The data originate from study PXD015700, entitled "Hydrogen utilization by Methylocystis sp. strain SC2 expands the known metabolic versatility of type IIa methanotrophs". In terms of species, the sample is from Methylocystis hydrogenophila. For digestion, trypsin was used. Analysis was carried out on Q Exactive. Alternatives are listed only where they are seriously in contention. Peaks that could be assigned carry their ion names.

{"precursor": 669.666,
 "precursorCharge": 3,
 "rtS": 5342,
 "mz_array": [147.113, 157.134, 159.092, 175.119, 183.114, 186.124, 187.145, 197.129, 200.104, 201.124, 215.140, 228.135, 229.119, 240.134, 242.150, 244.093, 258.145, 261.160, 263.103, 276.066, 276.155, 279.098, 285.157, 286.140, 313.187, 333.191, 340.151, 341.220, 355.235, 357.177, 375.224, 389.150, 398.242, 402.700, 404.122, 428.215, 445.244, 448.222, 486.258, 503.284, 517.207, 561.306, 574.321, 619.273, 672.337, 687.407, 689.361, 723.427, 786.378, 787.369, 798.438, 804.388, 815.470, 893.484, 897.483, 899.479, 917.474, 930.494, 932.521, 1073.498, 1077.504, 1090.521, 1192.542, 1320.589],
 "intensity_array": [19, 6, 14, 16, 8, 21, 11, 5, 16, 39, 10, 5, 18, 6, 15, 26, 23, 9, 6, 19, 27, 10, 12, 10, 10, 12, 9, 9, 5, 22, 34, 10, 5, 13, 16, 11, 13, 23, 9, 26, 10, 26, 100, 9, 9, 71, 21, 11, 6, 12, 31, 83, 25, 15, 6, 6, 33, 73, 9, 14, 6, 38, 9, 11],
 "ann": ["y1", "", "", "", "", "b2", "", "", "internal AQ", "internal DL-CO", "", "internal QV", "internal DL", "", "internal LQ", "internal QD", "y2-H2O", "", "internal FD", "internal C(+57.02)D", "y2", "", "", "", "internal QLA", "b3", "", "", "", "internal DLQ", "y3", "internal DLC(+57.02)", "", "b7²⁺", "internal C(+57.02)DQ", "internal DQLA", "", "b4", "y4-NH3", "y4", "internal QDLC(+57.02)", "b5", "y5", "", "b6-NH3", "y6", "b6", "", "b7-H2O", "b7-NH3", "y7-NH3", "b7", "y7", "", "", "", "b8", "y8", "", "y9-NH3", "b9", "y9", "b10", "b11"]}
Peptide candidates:
  GKFDLQDLC(+57.02)DQLAQVEK 0.99
Mods: carbamidomethylation on C9
Calculated monoisotopic mass: 2005.9779 Da
Matched intensity: 82%
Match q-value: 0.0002
Measured neutral mass: 2005.976 Da